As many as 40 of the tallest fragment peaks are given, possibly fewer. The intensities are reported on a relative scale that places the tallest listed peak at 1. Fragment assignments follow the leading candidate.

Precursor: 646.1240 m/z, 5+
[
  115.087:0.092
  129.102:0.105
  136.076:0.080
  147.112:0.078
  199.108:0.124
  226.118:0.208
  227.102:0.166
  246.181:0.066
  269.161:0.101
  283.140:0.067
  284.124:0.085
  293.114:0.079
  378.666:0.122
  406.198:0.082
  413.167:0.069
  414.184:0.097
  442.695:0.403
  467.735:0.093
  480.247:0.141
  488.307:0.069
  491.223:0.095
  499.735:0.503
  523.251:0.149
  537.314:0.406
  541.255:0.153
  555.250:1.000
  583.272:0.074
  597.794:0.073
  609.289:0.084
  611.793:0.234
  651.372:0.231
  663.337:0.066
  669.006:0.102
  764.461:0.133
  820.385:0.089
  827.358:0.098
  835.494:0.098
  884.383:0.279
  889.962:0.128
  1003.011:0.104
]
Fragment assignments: 147.112 = y1 +K, 246.181 = y2 +V, 488.307 = y4 +EL, 651.372 = y5 +Y, 764.461 = y6 +L, 835.494 = y7 +A, 889.962 = y16++, 1003.011 = y18++ +PE, 669.006 = y18+++, 480.247 = b3 +RWH, 609.289 = b4 +E, 378.666 = b5++ +M(ox), 827.358 = b6 +A, 414.184 = b6++, 884.383 = b7 +G, 442.695 = b7++, 491.223 = b8++ +P, 555.250 = b9++ +Q, 611.793 = b10++ +L, 129.102 = y1-H2O, 820.385 = b7-CH4SO, 199.108 = internal PE-CO, 226.118 = internal PQ, 227.102 = internal PE, 283.140 = internal GPQ, 284.124 = internal PEG, 293.114 = internal YE, 406.198 = internal LYE, 413.167 = internal PEGE, 583.272 = internal PEGEAV, 136.076 = Imm-Y
Match: RWHEM(ox)AGPQLPEGEAVKDSEQALYELVK
ID confidence: confident
Mods: oxidation on M5
Chemical formula: C142H220N38O46S
Calculated monoisotopic mass: 3225.5765 Da
Mass error: +2.2 ppm
Protein: Mesoderm induction early response protein 2 (MIER2, Q8N344)
Measured neutral mass: 3225.584 Da
Stretches of unproven order: R1-H3, P11-E12, G13-Q21, E25-L26

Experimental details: The sample was taken from Homo sapiens. Digested with trypsin. Dissociation method: HCD.